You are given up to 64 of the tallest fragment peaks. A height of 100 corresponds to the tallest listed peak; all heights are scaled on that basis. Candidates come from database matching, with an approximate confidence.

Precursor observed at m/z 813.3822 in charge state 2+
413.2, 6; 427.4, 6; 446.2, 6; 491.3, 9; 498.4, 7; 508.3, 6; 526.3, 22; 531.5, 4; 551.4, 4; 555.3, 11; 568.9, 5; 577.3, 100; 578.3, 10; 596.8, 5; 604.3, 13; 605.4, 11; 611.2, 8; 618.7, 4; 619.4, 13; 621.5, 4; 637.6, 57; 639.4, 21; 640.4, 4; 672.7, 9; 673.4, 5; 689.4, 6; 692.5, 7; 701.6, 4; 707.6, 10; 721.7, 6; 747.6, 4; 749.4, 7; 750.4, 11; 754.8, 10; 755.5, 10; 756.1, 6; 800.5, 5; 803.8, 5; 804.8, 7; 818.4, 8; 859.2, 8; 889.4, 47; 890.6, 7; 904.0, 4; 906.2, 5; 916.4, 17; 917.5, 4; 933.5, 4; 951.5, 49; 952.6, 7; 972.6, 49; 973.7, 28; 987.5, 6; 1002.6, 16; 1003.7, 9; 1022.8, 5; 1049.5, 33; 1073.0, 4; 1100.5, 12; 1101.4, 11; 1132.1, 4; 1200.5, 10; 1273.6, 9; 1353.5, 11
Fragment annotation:
577.3,y5
749.4,y7
987.5,y9
1100.5,y10
526.3,b5
639.4,b6
1049.5,b10
818.4,y8-H3PO4
889.4,y9-H3PO4
1002.6,y10-H3PO4
508.3,b5-H2O
621.5,b6-H2O
951.5,b10-H3PO4
498.4,a5
916.4,y8 or b9-H2O
578.3,y5 isotope
640.4,b6 isotope
890.6,y9-H3PO4 isotope
952.6,b10-H3PO4 isotope
1003.7,y10-H3PO4 isotope
Best hit: LPSEVLAS[Phospho]GDPYAAR
Estimated probability: 99%
Modifications: phosphorylation on S8 | Molecular formula: C68H109N18O26P | Calculated mass: 1624.7498 Da | Mass error: +0.0 ppm | Intensity explained: 48% | Neutral mass: 1624.750 Da

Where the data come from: Recorded for this sample: organism: Chlamydomonas reinhardtii; material: cells; genotype: tar1-1 mutant; medium: photoautotrophic, nitrogen-deficient, air with 5% CO2. Cleavage enzyme: trypsin. Tandem mass spectra were obtained on LTQ Orbitrap. Fragment masses are of low resolution, good to about 0.5 m/z.